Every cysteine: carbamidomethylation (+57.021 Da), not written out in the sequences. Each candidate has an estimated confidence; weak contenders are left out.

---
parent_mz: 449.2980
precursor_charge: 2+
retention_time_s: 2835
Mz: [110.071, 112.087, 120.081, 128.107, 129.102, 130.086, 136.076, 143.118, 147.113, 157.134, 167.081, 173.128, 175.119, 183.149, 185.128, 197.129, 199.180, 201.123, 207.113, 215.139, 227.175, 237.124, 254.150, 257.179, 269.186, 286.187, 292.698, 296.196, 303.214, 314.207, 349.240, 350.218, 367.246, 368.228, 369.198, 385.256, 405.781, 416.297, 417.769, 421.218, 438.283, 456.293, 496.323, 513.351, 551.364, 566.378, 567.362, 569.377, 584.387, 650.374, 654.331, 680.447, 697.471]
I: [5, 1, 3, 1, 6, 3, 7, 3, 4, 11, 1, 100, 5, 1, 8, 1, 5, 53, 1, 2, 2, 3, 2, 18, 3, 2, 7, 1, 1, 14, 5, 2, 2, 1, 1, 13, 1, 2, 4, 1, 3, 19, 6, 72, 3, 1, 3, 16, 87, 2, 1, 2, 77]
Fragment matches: {"147.113": "y1 +K", "303.214": "y2 +R", "416.297": "y3 +L", "513.351": "y4 +P", "257.179": "y4++", "584.387": "y5 +A", "292.698": "y5++", "697.471": "y6 +I", "349.240": "y6++", "405.781": "y7++ +L", "201.123": "b2 +SL", "314.207": "b3 +I", "129.102": "y1-H2O", "130.086": "y1-NH3", "286.187": "y2-NH3", "496.323": "y4-NH3", "567.362": "y5-NH3", "680.447": "y6-NH3", "296.196": "b3-H2O", "173.128": "a2", "157.134": "int(IA-CO)", "185.128": "int(IA)", "199.180": "int(LI-CO)", "227.175": "int(LI)", "367.246": "int(PLR)", "438.283": "int(APLR)", "112.087": "imm R-NH3"}
Putative IDs:
- SLIAPLRK (confident, 99%)
Modifications: none | Backbone bonds with an ion: 7 of 7 | Protein: Large ribosomal subunit protein uL2 (rplB, A0A857DFG9) | Residues: 32-39 | Stretches of unproven order: none

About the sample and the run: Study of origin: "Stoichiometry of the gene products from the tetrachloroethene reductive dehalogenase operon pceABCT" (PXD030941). Material from Dehalobacter restrictus was analysed. Proteins were digested with trypsin. Measured on Orbitrap Exploris 480 (HCD).